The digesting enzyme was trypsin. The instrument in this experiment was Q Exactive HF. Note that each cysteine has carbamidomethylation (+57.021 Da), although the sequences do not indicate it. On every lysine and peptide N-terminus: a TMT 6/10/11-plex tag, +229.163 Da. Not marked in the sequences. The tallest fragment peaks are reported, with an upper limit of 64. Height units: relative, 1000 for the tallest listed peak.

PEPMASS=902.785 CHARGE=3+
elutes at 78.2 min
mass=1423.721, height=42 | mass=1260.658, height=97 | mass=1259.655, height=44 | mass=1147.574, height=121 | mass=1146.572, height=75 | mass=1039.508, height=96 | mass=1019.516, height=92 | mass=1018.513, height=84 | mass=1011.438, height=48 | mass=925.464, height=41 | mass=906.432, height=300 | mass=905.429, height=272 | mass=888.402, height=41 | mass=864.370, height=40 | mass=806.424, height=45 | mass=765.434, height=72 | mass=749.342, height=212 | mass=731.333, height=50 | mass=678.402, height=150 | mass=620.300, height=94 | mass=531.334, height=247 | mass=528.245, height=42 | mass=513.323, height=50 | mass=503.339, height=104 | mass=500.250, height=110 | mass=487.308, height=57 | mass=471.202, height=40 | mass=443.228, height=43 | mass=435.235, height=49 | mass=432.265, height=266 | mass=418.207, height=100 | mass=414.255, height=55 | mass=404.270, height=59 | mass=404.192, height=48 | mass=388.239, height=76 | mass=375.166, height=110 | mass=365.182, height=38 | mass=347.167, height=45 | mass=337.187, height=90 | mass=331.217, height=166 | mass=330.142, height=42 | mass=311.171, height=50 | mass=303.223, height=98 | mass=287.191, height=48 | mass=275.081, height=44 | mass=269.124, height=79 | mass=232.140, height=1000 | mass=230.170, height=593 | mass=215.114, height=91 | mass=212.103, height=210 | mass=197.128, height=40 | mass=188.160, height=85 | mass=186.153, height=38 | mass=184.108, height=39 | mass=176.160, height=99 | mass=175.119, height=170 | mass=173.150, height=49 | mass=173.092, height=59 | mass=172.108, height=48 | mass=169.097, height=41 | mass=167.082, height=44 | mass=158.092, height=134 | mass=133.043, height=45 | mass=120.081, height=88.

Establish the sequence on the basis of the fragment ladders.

The neutral mass is 2705.333 Da for the 3+ precursor at m/z 902.785.

y series (read from the C-terminus; start 19.018, water plus a proton):
y1 175.119: +156.101 = R
y2 232.140: +57.021 = G
y3 347.167: +115.027 = D
y4 418.207: +71.040 = A
y6 620.300: +202.093 = tentatively A + M, or T + T, order unknown
y7 749.342: +129.042 = E
y8 864.370: +115.028 = D
y9 1011.438: +147.068 = F
From the last y ion to the intact peptide (MH+): 1694.90 = an open gap

b ladder as read from the N-terminus, with a proton (1.007) as the base:
b1 331.217: +330.210 = T with the terminal +229.16
b2 432.265: +101.048 = T
b3 531.334: +99.069 = V
b4 678.402: +147.068 = F
b5 765.434: +87.032 = S
b6 925.464: +160.030 = C(+57.02)
b7 1039.508: +114.044 = N

Given the precursor mass, the b ion at 1039.508 and the y ion at 1011.438 break bonds that are 656.40 apart: an open gap

So far the sequence reads TTVFSCN[656.40 Da]FDE[202.093 Da]ADGR, with masses in place of the unread parts.

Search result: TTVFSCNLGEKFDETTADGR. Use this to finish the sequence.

- LGEK[TMT6plex]: calculated 656.406, observed 656.40
- TT: calculated 202.095, observed 202.093
Whole peptide: calculated 2705.337 Da, measured 2705.333.

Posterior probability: 99%
Ions assigned:
* 232.140 = y2
* 230.170 = intact tag
* 432.265 = b2
* 531.334 = b3
* 749.342 = y7
* 175.119 = y1
* 331.217 = b1
* 678.402 = b4
* 158.092 = y1-NH3
* 503.339 = a3
* 418.207 = y4
* 303.223 = a1
* 1039.508 = b7
* 620.300 = y6
* 215.114 = y2-NH3
* 120.081 = Imm-F
* 765.434 = b5
* 404.270 = a2
* 173.092 = internal-TA
* 487.308 = internal-EK
* 414.255 = b2-H2O
* 513.323 = b3-H2O
* 731.333 = y7-H2O
* 1011.438 = y9
* 133.043 = Imm-C(cam)
* 347.167 = y3
* 275.081 = internal-CN
* 330.142 = y3-NH3
* 925.464 = b6
* 864.370 = y8